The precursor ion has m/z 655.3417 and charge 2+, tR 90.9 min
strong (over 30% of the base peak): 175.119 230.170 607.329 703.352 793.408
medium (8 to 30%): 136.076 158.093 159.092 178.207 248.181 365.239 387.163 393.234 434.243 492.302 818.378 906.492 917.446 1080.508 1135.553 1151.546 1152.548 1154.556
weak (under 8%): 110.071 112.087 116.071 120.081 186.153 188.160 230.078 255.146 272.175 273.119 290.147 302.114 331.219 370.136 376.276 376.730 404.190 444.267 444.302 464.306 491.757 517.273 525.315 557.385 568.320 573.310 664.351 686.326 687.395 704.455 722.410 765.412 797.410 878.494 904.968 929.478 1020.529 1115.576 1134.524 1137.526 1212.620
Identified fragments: y1 at 175.12 | y2 at 290.15 | y3 at 404.19 | y4 at 517.27 | y5 at 703.35 | y6 at 818.38 | y7 at 917.45 | b1 at 393.23 | b2 at 492.30 | b3 at 607.33 | b4 at 793.41 | b5 at 906.49 | b6 at 1020.53 | b7 at 1135.55 | y1-NH3 at 158.09 | y2-NH3 at 273.12 | y3-NH3 at 387.16 | y5-NH3 at 686.33 | a1 at 365.24 | a2 at 464.31 | a4 at 765.41 | a5 at 878.49 | int(ND) at 230.08 | int(DW) at 302.11 | immonium R-NH3 at 112.09 | immonium Y at 136.08 | immonium W at 159.09 | cleaved tag at 230.17
Sequence: (tmt)-YVDWINDR, probability 0.99
Modifications: a TMT 6/10/11-plex tag on the N-terminus
Monoisotopic mass: 1308.6665 Da
Mass error: +1.8 ppm
Intensity explained: 70%
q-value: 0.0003
Protein: HGF activator (HGFAC, A0ABI7Z6V4)
Residues: 640-647
Species: Felis catus
Residues whose order the peaks leave open: none

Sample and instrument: In terms of species, the sample is from Felis catus. The study sought serum protein biomarkers for early detection of chronic kidney disease in domestic cats. Serum from cats with chronic kidney disease and healthy control cats was profiled by shotgun proteomics in two independent cohorts. The digest was prepared with trypsin. Instrument = Orbitrap Fusion Lumos.